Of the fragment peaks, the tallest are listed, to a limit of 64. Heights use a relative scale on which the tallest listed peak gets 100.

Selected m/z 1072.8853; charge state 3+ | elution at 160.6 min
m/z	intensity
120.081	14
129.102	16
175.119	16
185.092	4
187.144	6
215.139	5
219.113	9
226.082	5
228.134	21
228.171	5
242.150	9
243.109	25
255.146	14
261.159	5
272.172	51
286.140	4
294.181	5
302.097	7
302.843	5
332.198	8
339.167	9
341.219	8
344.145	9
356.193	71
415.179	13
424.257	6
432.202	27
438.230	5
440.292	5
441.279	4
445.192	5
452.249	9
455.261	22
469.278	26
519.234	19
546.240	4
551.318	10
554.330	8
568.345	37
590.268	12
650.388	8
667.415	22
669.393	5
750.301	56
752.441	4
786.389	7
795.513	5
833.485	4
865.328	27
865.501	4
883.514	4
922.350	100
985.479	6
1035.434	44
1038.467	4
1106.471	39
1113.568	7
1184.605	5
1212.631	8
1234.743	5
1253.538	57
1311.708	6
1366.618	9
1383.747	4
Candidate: INQLVVKPTLQTTLDDAIFAIGDC[Carbamidomethyl]ASC[Carbamidomethyl]PR (0.99)
Chemical formula: C139H230N38O45S2 | Precursor mass error: +0.7 ppm | Share of listed intensity explained: 86% | Bonds covered: 19 of 28 | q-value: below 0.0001 | Species: Proteus mirabilis | Neutral mass: 3215.634 Da | Order not fixed by the main ion series: I1-N2, P8-Q11, T12-A17
Matched peaks:
120.081	14	imm(F)
129.102	16	unassigned
175.119	16	y1
185.092	4	unassigned
187.144	6	internal TL-CO
215.139	5	internal TL
219.113	9	internal FA
226.082	5	unassigned
228.134	21	b2
228.171	5	internal VK
242.150	9	internal QL
243.109	25	internal NQ
255.146	14	y2-NH3
261.159	5	internal IF
272.172	51	y2
286.140	4	internal IGD
294.181	5	unassigned
302.097	7	internal DDA
302.843	5	unassigned
332.198	8	internal AIF
339.167	9	b3-NH3
341.219	8	internal QLV
344.145	9	internal LDD
356.193	71	b3
415.179	13	y3-NH3
424.257	6	unassigned
432.202	27	y3
438.230	5	unassigned
440.292	5	unassigned
441.279	4	a4
445.192	5	internal TLDD
452.249	9	b4-NH3
455.261	22	internal NQLV
469.278	26	b4
519.234	19	y4
546.240	4	unassigned
551.318	10	b5-NH3
554.330	8	unassigned
568.345	37	b5
590.268	12	y5
650.388	8	b6-NH3
667.415	22	b6
669.393	5	unassigned
750.301	56	y6
752.441	4	unassigned
786.389	7	unassigned
795.513	5	b7
833.485	4	unassigned
865.328	27	y7
865.501	4	unassigned
883.514	4	unassigned
922.350	100	y8
985.479	6	unassigned
1035.434	44	y9
1038.467	4	unassigned
1106.471	39	y10
1113.568	7	unassigned
1184.605	5	unassigned
1212.631	8	unassigned
1234.743	5	b11
1253.538	57	y11
1311.708	6	unassigned
1366.618	9	y12
1383.747	4	unassigned

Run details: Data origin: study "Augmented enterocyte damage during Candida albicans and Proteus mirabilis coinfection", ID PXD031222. The study's record names Candida albicans and Proteus mirabilis HI4320. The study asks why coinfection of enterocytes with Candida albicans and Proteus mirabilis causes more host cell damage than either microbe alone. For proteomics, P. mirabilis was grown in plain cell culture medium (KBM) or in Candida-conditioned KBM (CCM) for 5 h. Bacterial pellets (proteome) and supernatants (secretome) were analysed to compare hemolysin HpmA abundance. Conditions of this sample: strain: HI4320; medium: KBM cell culture medium; treatment: none (unconditioned medium); time: 5 h. Enzyme: trypsin. Spectra from Q Exactive HF.